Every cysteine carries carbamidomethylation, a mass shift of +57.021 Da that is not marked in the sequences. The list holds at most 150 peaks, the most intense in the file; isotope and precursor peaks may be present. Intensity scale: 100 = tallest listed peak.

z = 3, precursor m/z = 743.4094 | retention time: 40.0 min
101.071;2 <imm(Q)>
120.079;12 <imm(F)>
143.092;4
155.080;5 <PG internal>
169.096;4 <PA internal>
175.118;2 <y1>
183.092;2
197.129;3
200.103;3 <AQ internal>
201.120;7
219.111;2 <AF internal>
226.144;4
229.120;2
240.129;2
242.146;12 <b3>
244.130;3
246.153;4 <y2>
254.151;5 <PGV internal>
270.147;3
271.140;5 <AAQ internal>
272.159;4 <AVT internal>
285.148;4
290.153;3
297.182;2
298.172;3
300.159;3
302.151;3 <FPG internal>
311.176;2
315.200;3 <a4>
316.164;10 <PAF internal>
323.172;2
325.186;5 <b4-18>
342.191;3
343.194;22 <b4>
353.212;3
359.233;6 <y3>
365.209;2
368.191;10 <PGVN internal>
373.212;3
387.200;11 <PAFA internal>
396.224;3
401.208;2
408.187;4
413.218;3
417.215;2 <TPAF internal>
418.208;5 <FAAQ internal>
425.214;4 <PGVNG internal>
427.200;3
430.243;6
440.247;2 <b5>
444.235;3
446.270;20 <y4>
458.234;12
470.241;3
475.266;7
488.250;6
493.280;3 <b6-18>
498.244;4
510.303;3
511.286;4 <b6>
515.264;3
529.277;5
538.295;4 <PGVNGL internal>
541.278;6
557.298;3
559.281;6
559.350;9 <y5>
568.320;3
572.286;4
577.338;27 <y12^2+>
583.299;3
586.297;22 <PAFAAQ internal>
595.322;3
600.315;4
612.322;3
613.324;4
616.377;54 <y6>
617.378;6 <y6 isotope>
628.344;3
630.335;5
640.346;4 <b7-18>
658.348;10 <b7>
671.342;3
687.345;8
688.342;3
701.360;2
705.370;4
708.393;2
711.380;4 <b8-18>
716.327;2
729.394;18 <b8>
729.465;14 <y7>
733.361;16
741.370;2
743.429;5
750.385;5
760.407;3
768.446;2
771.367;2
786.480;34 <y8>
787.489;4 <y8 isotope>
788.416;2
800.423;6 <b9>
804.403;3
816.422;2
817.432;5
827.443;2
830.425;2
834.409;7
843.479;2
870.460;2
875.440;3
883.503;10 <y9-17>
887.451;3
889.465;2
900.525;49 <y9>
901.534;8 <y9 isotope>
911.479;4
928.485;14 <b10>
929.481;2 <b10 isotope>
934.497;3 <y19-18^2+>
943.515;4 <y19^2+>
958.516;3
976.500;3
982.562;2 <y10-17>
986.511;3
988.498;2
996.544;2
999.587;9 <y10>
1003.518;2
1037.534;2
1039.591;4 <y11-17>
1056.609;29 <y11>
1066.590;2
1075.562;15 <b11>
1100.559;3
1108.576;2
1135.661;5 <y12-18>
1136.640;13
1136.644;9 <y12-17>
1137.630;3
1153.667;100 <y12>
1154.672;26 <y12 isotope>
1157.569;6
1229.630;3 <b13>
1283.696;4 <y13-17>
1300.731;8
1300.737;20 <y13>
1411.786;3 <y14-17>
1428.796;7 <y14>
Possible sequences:
1) AAVTPAFAAQFPGVNGLGISIAR | 99%
Modifications: none | Elemental formula: C102H162N28O28 | Calculated mass: 2227.2113 Da | Precursor error: -2.2 ppm | Intensity explained: 69% | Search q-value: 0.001 | Residues the ladder does not order: A1-V3

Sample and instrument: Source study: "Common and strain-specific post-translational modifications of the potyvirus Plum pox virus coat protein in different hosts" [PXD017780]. Phosphorylation and O-GlcNAcylation of the Plum pox virus coat protein were mapped in virions purified from different hosts and virus strains. This run is a phosphopeptide-enriched sample of virions from Prunus persica infected with the PPV-5'BD-GFP clone. Virions precipitated with methanol-chloroform, reduced, alkylated, digested with Lys-C/trypsin, phosphopeptides enriched by IMAC and Oligo R3, analyzed by nano LC-MS/MS on TripleTOF 5600 in data-dependent mode. Sample conditions: material: purified virions; extract: phosphopeptide enrichment (IMAC). The protease here was trypsin. Run on TripleTOF 5600.